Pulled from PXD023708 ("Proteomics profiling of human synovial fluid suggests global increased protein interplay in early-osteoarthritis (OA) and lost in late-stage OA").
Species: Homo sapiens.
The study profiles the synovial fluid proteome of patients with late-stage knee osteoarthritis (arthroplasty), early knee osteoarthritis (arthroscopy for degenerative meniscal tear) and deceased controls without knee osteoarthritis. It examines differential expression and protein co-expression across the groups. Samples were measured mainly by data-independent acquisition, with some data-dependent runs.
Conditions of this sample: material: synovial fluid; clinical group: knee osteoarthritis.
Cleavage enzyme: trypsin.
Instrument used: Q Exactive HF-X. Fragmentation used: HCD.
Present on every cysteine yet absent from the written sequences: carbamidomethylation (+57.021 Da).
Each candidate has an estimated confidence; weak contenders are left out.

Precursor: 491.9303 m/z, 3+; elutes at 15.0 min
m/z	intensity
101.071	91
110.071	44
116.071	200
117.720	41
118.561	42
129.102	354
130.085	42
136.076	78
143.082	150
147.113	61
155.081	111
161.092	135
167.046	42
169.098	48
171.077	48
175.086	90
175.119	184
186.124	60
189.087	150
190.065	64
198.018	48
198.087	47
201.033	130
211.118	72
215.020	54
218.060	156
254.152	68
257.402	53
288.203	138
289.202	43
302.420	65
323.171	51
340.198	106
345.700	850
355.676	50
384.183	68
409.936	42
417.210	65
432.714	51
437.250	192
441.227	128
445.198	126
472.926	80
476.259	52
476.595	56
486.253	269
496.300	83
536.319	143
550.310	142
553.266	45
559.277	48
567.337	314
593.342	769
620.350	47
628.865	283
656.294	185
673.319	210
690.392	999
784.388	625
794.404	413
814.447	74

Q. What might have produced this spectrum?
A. GCARPNKPGVYVR 99%

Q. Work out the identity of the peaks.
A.
136.076  imm. Y
155.081  int(PG)
175.119  y1
190.065  a2
218.060  b2
254.152  int(PGV)
340.198  int(PNK)
345.700  y6²⁺
384.183  b7-NH3²⁺
432.714  b8-NH3²⁺
437.250  y3
441.227  b8²⁺
445.198  b4
472.926  y12³⁺
486.253  parent-NH3³⁺
496.300  int(RPNK)
536.319  y4
593.342  y5
620.350  y11-NH3²⁺
628.865  y11²⁺
656.294  b6
690.392  y6
784.388  b7